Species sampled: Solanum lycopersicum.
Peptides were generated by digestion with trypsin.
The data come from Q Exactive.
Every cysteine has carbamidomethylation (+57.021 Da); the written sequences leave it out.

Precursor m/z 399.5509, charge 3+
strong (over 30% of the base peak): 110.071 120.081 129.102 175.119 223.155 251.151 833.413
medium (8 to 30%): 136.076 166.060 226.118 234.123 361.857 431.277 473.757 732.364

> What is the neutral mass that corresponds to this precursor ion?
1195.631 Da, where the mass equals 3 times (m/z − 1.00728).

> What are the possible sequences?
IHITDADKQR, confident

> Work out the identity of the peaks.
- H immonium, 110.071
- y1, 175.119
- a2, 223.155
- b2, 251.151
- y9^3, 361.857
- y3, 431.277
- y8^2, 473.757
- y6, 732.364
- y7, 833.413